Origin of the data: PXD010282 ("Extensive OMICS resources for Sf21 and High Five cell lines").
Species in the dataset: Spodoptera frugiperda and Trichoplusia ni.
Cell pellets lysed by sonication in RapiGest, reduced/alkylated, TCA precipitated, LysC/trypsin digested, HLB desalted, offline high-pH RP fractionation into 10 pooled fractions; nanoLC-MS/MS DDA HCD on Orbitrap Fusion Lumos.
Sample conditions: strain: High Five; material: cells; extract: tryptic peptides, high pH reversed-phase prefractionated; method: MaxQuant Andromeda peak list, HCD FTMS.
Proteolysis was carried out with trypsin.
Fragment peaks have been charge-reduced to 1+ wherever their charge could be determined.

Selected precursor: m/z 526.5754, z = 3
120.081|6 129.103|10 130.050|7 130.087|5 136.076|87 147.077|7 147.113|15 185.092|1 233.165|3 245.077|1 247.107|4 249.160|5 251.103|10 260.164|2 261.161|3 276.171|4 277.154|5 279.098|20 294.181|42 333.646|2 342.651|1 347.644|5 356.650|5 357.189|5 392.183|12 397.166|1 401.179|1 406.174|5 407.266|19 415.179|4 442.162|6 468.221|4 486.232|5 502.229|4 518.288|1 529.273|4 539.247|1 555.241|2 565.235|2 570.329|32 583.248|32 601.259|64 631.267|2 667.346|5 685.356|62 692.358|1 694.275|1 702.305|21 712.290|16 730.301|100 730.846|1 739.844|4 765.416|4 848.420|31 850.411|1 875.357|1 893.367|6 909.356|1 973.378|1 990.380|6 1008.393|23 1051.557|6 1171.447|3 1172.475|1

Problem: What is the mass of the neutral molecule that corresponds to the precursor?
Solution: Computed: 1576.704 Da. Method: (m/z − 1.00728) × 3.

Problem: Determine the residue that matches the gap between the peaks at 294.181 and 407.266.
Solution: Taking the difference yields 113.085, in agreement with leucine or isoleucine (L/I), residue mass 113.084.

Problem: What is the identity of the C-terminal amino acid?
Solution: That is lysine (K).

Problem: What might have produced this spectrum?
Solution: [+42.0106]-GTREDEYDYLFK (prob. 99%)

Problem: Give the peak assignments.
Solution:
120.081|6 [imm F] 129.103|10 [y1-H2O] 130.050|7 [?] 130.087|5 [y1-NH3] 136.076|87 [imm Y] 147.077|7 [?] 147.113|15 [y1] 185.092|1 [?] 233.165|3 [int LF-CO] 245.077|1 [int ED] 247.107|4 [?] 249.160|5 [?] 251.103|10 [int YD-CO] 260.164|2 [?] 261.161|3 [int LF] 276.171|4 [y2-H2O] 277.154|5 [y2-NH3] 279.098|20 [int YD] 294.181|42 [y2] 333.646|2 [?] 342.651|1 [?] 347.644|5 [?] 356.650|5 [b6-H2O^2] 357.189|5 [b3] 392.183|12 [int DYL] 397.166|1 [?] 401.179|1 [int RED] 406.174|5 [?] 407.266|19 [y3] 415.179|4 [?] 442.162|6 [int YDY] 468.221|4 [b4-H2O] 486.232|5 [b4] 502.229|4 [int TRED] 518.288|1 [?] 529.273|4 [?] 539.247|1 [int DYLF] 555.241|2 [?] 565.235|2 [?] 570.329|32 [y4] 583.248|32 [b5-H2O] 601.259|64 [b5] 631.267|2 [?] 667.346|5 [y5-H2O] 685.356|62 [y5] 692.358|1 [?] 694.275|1 [?] 702.305|21 [a6] 712.290|16 [b6-H2O] 730.301|100 [b6] 730.846|1 [y11-H2O^2] 739.844|4 [y11^2] 765.416|4 [?] 848.420|31 [y6] 850.411|1 [?] 875.357|1 [b7-H2O] 893.367|6 [b7] 909.356|1 [?] 973.378|1 [?] 990.380|6 [b8-H2O] 1008.393|23 [b8] 1051.557|6 [?] 1171.447|3 [b9] 1172.475|1 [?]

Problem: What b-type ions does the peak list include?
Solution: b3, b4, b5, b6, b7, b8 and b9.

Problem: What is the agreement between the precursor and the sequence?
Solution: The calculated m/z comes out at 526.5755, for an error of -0.1 ppm.